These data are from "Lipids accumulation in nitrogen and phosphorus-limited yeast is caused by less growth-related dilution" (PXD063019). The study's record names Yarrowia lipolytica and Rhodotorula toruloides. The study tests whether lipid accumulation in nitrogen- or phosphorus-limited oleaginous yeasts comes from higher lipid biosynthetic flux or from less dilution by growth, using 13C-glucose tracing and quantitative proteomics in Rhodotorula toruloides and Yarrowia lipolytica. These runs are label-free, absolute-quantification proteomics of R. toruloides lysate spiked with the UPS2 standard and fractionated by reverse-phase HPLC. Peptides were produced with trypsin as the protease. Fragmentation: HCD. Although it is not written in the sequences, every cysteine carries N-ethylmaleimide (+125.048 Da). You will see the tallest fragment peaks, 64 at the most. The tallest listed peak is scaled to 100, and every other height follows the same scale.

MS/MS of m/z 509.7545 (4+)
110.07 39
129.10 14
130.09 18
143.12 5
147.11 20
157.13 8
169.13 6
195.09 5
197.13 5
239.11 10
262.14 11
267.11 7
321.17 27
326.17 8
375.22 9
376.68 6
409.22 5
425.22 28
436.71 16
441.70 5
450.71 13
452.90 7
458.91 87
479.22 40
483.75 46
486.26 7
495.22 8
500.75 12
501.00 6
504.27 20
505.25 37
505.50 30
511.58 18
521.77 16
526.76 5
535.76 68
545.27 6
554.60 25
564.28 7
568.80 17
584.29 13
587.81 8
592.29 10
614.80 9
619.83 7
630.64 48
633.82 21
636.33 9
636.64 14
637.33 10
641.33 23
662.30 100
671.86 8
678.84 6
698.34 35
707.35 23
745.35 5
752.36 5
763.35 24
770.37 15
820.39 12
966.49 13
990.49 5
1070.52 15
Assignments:
y1	147.11
y2	262.14
y3	375.22
y4	504.27
y5	641.33
y5++	321.17
y6	770.37
y8	966.49
y8++	483.75
y10++	568.80
y11++	637.33
y11+++	425.22
y12+++	458.91
b5	662.30
b6	763.35
b7++	450.71
b8++	479.22
b9	1070.52
b9++	535.76
b10++	584.29
b11++	633.82
b12++	698.34
b13+++	511.58
b14+++	554.60
b16+++	630.64
y1-H2O	129.10
y1-NH3	130.09
y4-H2O	486.26
y6-H2O	752.36
y6-H2O++	376.68
y12-H2O++	678.84
b6-H2O	745.35
b7-H2O++	441.70
b9-H2O++	526.76
parent-H2O++++	505.25
parent-NH3++++	505.50
internal PV-CO	169.13
internal HG	195.09
internal PV	197.13
internal TH	239.11
internal EH	267.11
internal PVE	326.17
internal THGL	409.22
internal VEHE	495.22
immonium H	110.07
Top hit: RFGWDTHGLPVEHEIDK (confidence 0.99)
Modified residues: none
Elemental formula: C92H134N26O27
Theoretical neutral mass: 2034.9912 Da
Explained intensity: 84%
Bond coverage: 12 of 16
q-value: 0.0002
Observed mass: 2034.989 Da